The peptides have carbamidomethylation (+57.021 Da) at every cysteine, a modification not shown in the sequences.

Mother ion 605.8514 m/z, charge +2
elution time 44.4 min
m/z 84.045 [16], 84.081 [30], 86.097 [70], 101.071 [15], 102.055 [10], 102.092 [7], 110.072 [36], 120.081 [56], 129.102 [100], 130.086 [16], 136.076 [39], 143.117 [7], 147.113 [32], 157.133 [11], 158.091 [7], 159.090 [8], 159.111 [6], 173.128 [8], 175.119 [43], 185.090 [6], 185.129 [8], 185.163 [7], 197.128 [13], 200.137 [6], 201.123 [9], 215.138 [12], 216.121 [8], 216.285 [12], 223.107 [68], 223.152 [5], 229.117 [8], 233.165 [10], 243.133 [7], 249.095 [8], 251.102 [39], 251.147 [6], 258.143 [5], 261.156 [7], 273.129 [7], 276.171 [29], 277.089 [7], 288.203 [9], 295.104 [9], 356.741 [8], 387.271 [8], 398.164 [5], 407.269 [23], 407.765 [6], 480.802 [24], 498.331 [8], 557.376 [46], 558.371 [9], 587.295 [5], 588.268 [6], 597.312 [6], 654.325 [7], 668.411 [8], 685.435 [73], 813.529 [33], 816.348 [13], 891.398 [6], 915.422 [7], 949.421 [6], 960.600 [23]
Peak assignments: y1 +R = 175.119 | y2 +I = 288.203 | y3 +V = 387.271 | y5 +GL = 557.376 | y6 +Q = 685.435 | y7 +K = 813.529 | y7^2+ = 407.269 | y8 +F = 960.600 | y8^2+ = 480.802 | b2 +SY = 251.102 | b5 +FKQ = 654.325 | y1-NH3 = 158.091 | y6-NH3 = 668.411 | a2 = 223.107 | internal-FK = 276.171 | immonium Q-NH3 = 84.045 | immonium K-NH3 = 84.081 | immonium L/I = 86.097 | immonium Q = 101.071 | immonium F = 120.081 | immonium Y = 136.076
Potential peptides:
1) SYFKQGLVIR (almost certain)
Monoisotopic mass: 1209.6870 Da | Precursor error: +1.0 ppm | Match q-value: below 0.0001 | Taxon: Mus musculus | Observed mass: 1209.688 Da | Order not fixed by the main ion series: S1-Y2, G6-L7

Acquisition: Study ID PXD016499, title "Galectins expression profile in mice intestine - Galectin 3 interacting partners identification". The biological material was derived from Mus musculus. The sample: strain: C57BL/6; material: jejunum enterocytes. Protease: trypsin. The experiment used HCD for fragmentation.